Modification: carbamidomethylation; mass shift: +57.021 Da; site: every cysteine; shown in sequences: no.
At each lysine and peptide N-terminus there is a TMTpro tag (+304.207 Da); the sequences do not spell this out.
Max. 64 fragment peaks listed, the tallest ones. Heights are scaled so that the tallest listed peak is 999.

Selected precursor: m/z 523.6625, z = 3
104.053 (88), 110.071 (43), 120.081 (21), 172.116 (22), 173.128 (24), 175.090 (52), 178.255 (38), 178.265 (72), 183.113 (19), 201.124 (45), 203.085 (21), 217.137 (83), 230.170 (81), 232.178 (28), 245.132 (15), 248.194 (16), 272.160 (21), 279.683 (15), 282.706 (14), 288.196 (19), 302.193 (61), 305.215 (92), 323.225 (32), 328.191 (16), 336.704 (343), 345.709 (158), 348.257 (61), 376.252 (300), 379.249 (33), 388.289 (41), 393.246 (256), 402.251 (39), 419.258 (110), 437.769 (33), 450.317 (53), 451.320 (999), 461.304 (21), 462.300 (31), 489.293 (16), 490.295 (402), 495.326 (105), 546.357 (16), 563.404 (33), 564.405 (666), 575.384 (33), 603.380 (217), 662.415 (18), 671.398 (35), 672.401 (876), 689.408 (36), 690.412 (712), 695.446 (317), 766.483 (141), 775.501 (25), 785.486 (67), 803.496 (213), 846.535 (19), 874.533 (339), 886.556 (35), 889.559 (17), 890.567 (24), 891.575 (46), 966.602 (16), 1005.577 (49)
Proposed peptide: NALSLAMLK 99%
Mods: only the fixed ones
Molecular formula: C58[13C]14H127N13[15N]4O18S
Monoisotopic mass: 1567.9617 Da
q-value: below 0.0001
Measured neutral mass: 1567.966 Da
Residues the ladder does not order: none
Fragment matches:
104.05 → Imm-M
173.13 → internal-LS-28
175.09 → internal-AM-28
183.11 → internal-LS-18
201.12 → internal-LS
203.09 → internal-AM
217.14 → internal-ML-28
245.13 → internal-ML
272.16 → internal-ALS
282.71 → y(2)^2+
305.22 → cleaved tag
419.26 → b(1)
451.32 → y(1)
462.30 → a(2)
490.30 → b(2)
564.41 → y(2)
575.38 → a(3)
603.38 → b(3)
662.42 → a(4)
672.40 → b(4)-18
690.41 → b(4)
695.45 → y(3)
766.48 → y(4)
775.50 → a(5)
785.49 → b(5)-18
803.50 → b(5)
846.54 → a(6)
874.53 → b(6)
966.60 → y(6)
1005.58 → b(7)

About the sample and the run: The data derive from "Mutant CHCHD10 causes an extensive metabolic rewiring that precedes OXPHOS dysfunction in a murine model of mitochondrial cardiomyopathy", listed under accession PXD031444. Sample species: Mus musculus. The digesting enzyme was trypsin. The spectra come from Orbitrap Fusion Lumos, and fragmentation was by HCD.